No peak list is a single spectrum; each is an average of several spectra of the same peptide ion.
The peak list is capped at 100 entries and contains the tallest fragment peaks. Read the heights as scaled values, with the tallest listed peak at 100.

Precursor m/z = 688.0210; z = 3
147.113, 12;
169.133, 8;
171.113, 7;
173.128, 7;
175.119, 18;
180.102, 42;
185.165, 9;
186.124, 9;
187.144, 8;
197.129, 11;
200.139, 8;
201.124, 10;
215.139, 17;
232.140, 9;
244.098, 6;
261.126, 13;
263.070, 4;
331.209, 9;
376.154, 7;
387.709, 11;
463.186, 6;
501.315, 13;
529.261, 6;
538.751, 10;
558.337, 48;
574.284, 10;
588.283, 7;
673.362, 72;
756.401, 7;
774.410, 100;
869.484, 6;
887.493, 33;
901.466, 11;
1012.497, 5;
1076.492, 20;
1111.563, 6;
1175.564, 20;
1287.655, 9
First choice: LM[Oxidation]DSIAKGDEVLTN[Deamidated]GGLVGR (very strong)
Modified residues: oxidation on M2 and deamidation on N14 | Formula: C86H148N24O32S | Intensity explained: 85% | Protein: Sec translocon accessory complex subunit YajC (yajC, P0ADZ7)
Marked peaks:
171.113: int GL
173.128: int SI-CO
175.119: y1
186.124: int KG
187.144: int LT-CO
197.129: b2-CH4SO
200.139: int AK
201.124: int SI
215.139: int LT
232.140: y2
261.126: b2
263.070: int M[Oxidation]D
331.209: y3
376.154: b3
387.709: y8++
463.186: b4
501.315: y5
538.751: b10++
558.337: y6
588.283: b11++
673.362: y7
756.401: y8-H2O
774.410: y8
869.484: y9-H2O
887.493: y9
901.466: y18++
1012.497: b10-CH4SO
1076.492: b10
1111.563: b11-CH4SO
1175.564: b11
1287.655: y13

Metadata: Species of origin: Escherichia coli. The fragmentation method was HCD.